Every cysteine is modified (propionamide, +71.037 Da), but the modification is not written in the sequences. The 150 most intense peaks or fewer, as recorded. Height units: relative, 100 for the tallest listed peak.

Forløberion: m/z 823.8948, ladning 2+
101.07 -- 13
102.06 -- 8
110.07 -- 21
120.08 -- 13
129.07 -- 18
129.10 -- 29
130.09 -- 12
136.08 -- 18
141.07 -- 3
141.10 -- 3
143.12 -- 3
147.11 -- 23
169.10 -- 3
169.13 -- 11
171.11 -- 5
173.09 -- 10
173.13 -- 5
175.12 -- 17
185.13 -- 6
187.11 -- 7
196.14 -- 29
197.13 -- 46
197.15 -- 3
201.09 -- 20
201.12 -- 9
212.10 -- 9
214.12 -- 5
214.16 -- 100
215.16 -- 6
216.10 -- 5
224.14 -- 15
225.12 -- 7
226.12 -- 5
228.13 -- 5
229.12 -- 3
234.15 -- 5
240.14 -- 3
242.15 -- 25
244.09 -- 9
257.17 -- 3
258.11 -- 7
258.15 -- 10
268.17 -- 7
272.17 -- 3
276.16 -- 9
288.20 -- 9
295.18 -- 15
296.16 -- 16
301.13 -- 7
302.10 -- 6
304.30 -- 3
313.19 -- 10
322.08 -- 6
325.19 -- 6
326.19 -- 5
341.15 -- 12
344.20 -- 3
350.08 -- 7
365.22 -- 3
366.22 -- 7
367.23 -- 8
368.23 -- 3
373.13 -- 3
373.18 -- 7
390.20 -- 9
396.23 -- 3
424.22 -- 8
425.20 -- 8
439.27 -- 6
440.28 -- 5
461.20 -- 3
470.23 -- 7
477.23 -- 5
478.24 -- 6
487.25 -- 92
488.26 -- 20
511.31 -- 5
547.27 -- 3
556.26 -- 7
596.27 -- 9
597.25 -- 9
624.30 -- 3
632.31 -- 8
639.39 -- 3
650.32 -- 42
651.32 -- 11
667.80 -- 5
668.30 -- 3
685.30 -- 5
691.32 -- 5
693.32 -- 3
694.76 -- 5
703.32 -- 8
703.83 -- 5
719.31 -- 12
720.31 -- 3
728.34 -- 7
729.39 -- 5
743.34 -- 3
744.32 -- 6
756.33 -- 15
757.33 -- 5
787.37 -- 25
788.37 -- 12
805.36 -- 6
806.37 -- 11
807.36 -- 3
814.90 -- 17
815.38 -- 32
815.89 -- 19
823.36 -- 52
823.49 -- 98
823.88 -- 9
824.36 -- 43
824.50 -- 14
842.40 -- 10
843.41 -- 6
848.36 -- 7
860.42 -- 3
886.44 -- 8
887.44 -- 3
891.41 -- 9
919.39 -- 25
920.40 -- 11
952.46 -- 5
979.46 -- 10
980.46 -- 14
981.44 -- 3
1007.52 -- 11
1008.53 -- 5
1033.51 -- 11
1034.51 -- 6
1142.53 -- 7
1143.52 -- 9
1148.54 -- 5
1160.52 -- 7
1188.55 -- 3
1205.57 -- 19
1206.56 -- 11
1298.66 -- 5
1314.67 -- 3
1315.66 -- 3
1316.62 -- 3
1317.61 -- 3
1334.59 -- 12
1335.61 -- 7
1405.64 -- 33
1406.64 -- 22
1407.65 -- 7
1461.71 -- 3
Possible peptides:
1. QIAEGDFVHYPNEK (99%)
Formula: C74H107N19O24 | Monoisotopic mass: 1645.7736 Da | Precursor error: +0.9 ppm | Matched intensity: 58% | Cleavages seen: 12 of 13 | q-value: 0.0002 | Precursor neutral mass: 1645.775 Da | Order not fixed by the main ion series: Q1-I2
What each peak is:
101.07 a1
102.06 Imm-E
110.07 Imm-H
120.08 Imm-F
129.10 y1-H2O
130.09 y1-NH3
136.08 Imm-Y
147.11 y1
173.09 int. AE-CO
185.13 int. IA
201.09 int. AE
212.10 int. PN
214.16 a2
215.16 a2 13C
216.10 int. NE-CO
224.14 b2-H2O
225.12 b2-NH3
242.15 b2
244.09 int. NE
258.11 int. AEG
258.15 y2-H2O
276.16 y2
295.18 b3-H2O
296.16 b3-NH3
301.13 int. HY
302.10 int. EGD
313.19 b3
341.15 int. PNE
373.18 y3-NH3
390.20 y3
424.22 b4-H2O
425.20 b4-NH3
470.23 y4-NH3
487.25 y4
488.26 y4 13C
547.27 int. FVHY
596.27 b6-H2O
597.25 b6-NH3
632.31 y5-H2O
650.32 y5
651.32 y5 13C
667.80 y11++
668.30 y11++ 13C
703.32 y12++
703.83 y12++ 13C
743.34 b7-H2O
744.32 b7-NH3
787.37 y6
788.37 y6 13C
814.90 prec-H2O++
815.38 prec-NH3++
815.89 prec-NH3++ 13C
842.40 b8-H2O
843.41 b8-H2O 13C
860.42 b8
886.44 y7
887.44 y7 13C
979.46 b9-H2O
980.46 b9-NH3
1033.51 y8
1034.51 y8 13C
1142.53 b10-H2O
1143.52 b10-NH3
1148.54 y9
1205.57 y10
1206.56 y10 13C
1334.59 y11
1405.64 y12
1406.64 y12 13C
1407.65 y12 13C2

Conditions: Enzyme: trypsin. The instrument used was Q Exactive.